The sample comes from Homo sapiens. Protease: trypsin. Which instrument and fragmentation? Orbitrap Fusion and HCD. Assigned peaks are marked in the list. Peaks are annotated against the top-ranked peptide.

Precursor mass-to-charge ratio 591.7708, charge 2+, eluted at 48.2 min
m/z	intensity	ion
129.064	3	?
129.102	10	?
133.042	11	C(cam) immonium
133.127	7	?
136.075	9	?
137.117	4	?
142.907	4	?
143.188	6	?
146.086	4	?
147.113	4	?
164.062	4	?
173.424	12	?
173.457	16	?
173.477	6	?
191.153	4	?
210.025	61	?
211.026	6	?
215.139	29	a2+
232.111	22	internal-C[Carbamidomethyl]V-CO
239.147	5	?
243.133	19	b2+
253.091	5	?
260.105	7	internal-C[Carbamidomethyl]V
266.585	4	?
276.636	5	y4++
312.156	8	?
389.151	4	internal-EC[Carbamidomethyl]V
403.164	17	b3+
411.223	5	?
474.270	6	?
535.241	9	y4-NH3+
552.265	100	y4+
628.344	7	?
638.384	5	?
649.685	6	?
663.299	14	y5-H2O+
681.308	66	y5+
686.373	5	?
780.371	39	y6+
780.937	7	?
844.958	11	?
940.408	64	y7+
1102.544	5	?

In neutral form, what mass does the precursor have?
The value is 1181.527 Da, the product of (m/z − 1.00728) and 2.

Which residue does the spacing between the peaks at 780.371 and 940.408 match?
A residue mass of 160.031, that of cysteine (C) with carbamidomethylation, matches the observed gap of 160.037.

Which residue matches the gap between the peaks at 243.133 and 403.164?
Gap of 160.031 observed, consistent with residue mass 160.031 for cysteine (C) with carbamidomethylation.

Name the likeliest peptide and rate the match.
LEC[Carbamidomethyl]VEPNC[Carbamidomethyl]R[Label:13C(6)], 99%

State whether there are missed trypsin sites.
There are none.

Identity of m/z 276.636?
m/z 276.636 = y4++; the last 4 residues (PNCR), charge 2+.

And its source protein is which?
Large ribosomal subunit protein eL42 (RPL36A, P83881), residues 70 to 78 (other genes whose proteins hold it: 1).

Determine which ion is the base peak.
The annotation at m/z 552.265 is y4+, which stands for the last 4 residues (PNCR), charge 1+.